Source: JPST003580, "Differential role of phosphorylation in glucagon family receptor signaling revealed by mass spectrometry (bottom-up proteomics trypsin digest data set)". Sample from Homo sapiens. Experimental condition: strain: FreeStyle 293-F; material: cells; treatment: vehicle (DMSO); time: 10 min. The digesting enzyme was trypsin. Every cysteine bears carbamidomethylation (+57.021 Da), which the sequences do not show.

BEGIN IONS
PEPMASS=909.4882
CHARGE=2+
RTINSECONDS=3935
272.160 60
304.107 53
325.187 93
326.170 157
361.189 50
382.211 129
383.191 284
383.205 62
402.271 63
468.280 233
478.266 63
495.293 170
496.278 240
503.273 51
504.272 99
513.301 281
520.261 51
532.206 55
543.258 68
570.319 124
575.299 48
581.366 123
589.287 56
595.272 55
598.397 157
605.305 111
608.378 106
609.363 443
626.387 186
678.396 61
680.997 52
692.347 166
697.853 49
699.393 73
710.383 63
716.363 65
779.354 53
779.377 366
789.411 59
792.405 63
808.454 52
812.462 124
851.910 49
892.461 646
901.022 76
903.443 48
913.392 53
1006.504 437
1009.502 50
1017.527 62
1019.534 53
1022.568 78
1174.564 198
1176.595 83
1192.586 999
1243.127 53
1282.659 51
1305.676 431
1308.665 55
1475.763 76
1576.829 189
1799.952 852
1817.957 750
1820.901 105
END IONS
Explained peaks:
504.272  y4
605.305  y5 +T
692.347  y6 +S
779.377  y7 +S
892.461  y8 +L
1006.504  y9 +N
1192.586  y10 +W
1305.676  y11 +L
1475.763  y13 +GL
1576.829  y14 +T
513.301  b5
626.387  b6 +L
812.462  b7 +W
1174.564  y10-H2O
325.187  b3-H2O
326.170  b3-NH3
382.211  b4-H2O
383.191  b4-NH3
495.293  b5-H2O
496.278  b5-NH3
608.378  b6-H2O
609.363  b6-NH3
1022.568  b9-NH3
1817.957  p
272.160  LTG internal
ID: QLTGLLWNLSSTDELK
Estimated probability: 0.99
PTMs: none; Elemental formula: C81H132N20O27; Calculated mass: 1816.9571 Da; Precursor mass error: +2.6 ppm; Matched intensity: 66%; Backbone bonds with an ion: 10 of 15